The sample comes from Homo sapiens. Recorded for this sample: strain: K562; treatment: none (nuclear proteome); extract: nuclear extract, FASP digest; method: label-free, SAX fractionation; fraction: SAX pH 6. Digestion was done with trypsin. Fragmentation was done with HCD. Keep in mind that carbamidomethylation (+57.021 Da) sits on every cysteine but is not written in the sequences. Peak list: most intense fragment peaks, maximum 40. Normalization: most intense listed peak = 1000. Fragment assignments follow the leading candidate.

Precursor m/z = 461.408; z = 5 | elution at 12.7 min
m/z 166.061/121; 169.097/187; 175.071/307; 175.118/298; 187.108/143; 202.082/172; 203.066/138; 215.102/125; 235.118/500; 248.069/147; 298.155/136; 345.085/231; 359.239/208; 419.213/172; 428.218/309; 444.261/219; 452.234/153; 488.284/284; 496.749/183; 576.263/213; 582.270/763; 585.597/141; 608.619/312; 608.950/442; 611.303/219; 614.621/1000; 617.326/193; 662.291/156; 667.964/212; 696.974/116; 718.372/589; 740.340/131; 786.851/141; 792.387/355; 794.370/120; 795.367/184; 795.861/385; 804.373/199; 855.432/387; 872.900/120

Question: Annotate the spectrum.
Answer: 175.118 = y1, 359.239 = y3, 488.284 = y4, 617.326 = y5, 718.372 = y6, 855.432 = y7, 428.218 = y7^2+, 496.749 = y8^2+, 611.303 = y10^2+, 740.340 = y12^2+, 804.373 = y13^2+, 872.900 = y14^2+, 582.270 = y14^3+, 614.621 = y15^3+, 667.964 = y16^3+, 696.974 = y17^3+, 215.102 = b2, 419.213 = y7-H2O^2+, 795.367 = y13-H2O^2+, 795.861 = y13-NH3^2+, 187.108 = a2, 175.071 = internal DS-CO, 203.066 = internal DS, 235.118 = internal PH, 248.069 = internal SC

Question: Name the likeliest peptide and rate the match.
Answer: VDSCPHQEETQHHTEEALR (99%)

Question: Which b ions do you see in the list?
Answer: b2.

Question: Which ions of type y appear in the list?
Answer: y1, y3, y4, y5, y6, y7, y8, y10, y12, y13, y14, y15, y16 and y17.

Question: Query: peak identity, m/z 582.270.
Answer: The peak at m/z 582.270 is assigned to y14^3+, which represents the last 14 residues (HQEETQHHTEEALR), charge 3+.